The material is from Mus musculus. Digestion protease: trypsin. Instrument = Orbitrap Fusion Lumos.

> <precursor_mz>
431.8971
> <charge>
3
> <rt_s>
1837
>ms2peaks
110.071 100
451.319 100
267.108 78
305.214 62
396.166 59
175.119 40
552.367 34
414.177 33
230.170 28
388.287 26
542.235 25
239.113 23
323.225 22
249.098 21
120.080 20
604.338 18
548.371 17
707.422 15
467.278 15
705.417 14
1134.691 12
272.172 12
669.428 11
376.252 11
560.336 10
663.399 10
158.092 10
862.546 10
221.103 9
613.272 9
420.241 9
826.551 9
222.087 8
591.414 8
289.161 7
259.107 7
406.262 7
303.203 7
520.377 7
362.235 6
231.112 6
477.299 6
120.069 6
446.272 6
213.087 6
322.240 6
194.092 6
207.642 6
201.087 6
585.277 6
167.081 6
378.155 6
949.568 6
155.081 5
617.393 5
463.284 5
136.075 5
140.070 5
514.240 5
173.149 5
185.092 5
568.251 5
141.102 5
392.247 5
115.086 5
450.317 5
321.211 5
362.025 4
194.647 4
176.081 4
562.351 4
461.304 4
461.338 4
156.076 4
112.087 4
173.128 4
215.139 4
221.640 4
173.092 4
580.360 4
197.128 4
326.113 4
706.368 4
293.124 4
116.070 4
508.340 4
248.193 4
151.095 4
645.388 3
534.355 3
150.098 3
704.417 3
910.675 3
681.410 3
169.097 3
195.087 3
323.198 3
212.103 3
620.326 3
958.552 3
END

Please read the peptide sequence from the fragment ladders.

The uncharged mass of the precursor at m/z 431.8971 (3+) is 1292.669 Da.

Series: y; read from: C-terminus; start: water plus a proton (19.018):
y1 451.319: +432.301 = K(+304.21)
y2 552.367: +101.048 = T
y3 681.410: +129.043 = E
Last y -> MH+ (whole peptide): 612.27 = a gap that this step does not resolve

Reading the b ions from the N-terminus, with a proton (1.007) as the start:
b2 267.108: +266.101 = a gap, perhaps E + H
b3 414.177: +147.069 = F
b4 542.235: +128.058 = Q
b5 613.272: +71.037 = A
Last b -> MH+ - H2O (whole peptide): 662.39 = a gap that this step does not resolve

Putting the steps together: <gap 266.101>FQAETK[TMTpro]. This is not a full sequence.

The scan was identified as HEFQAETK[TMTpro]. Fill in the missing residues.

266.101: HE, 266.102 by calculation
Peptide mass: 1292.669 Da (calculated).

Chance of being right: 99%
Explained peaks:
| m/z | ion |
|---|---|
| 110.071 | imm(H) |
| 451.319 | y1 |
| 267.108 | b2 |
| 305.214 | cleaved tag |
| 396.166 | b3-H2O |
| 552.367 | y2 |
| 414.177 | b3 |
| 542.235 | b4 |
| 239.113 | a2 |
| 249.098 | b2-H2O |
| 120.080 | imm(F) |
| 663.399 | y3-H2O |
| 613.272 | b5 |
| 201.087 | AE internal |
| 585.277 | a5 |
| 514.240 | a4 |
| 173.092 | AE-CO internal |
| 534.355 | y2-H2O |
| 681.410 | y3 |